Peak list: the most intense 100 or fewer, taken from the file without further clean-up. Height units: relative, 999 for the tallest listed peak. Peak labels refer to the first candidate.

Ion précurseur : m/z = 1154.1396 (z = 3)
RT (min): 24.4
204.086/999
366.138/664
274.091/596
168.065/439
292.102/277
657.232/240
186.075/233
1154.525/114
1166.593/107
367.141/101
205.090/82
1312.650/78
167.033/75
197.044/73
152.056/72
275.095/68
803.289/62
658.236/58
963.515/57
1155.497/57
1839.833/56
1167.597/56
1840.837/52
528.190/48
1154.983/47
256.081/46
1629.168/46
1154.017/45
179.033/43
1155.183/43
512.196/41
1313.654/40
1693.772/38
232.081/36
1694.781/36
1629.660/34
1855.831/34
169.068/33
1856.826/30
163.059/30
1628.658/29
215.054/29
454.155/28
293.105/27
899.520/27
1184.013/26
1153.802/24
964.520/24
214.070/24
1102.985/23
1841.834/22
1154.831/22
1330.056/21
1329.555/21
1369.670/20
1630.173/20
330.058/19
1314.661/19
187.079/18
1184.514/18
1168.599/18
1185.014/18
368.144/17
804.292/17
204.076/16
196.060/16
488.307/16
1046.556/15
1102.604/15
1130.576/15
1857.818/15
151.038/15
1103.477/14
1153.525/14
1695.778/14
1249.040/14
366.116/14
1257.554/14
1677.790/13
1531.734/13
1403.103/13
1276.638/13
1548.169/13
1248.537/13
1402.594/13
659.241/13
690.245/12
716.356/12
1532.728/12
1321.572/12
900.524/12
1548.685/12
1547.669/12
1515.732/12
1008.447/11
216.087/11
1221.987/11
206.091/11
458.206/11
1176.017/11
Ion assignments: 488.307 [y4], 458.206 [b4-H2O], 168.065 [HexNAc-2H2O oxonium], 186.075 [HexNAc-H2O oxonium], 204.086 [HexNAc oxonium], 274.091 [NeuAc-H2O oxonium], 292.102 [NeuAc oxonium], 366.138 [HexHexNAc oxonium], 512.196 [HexHexNAcFuc oxonium], 528.190 [Hex2HexNAc oxonium], 657.232 [HexHexNAcNeuAc oxonium], 963.515 [Y0], 1166.593 [Y1], 1312.650 [Y1+Fuc], 1369.670 [Y2], 1515.732 [Y2+Fuc], 1531.734 [Y3], 1693.772 [Y4], 1855.831 [Y5], 169.068 [HexNAc-2H2O oxonium M+1], 187.079 [HexNAc-H2O oxonium M+1], 205.090 [HexNAc oxonium M+1], 206.091 [HexNAc oxonium M+2], 275.095 [NeuAc-H2O oxonium M+1], 293.105 [NeuAc oxonium M+1], 367.141 [HexHexNAc oxonium M+1], 368.144 [HexHexNAc oxonium M+2], 658.236 [HexHexNAcNeuAc oxonium M+1], 659.241 [HexHexNAcNeuAc oxonium M+2], 964.520 [Y0 M+1], 1167.597 [Y1 M+1], 1168.599 [Y1 M+2], 1313.654 [Y1+Fuc M+1], 1314.661 [Y1+Fuc M+2], 1532.728 [Y3 M+1], 1694.781 [Y4 M+1], 1695.778 [Y4 M+2], 1856.826 [Y5 M+1], 1857.818 [Y5 M+2]
Leading candidate: NM(+15.99)TLLVEK, glycosylated (about 2497 Da of glycan, composition uncertain) (probable, 90%)

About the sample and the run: Proteolytic enzyme: trypsin. Method used for fragmentation: HCD.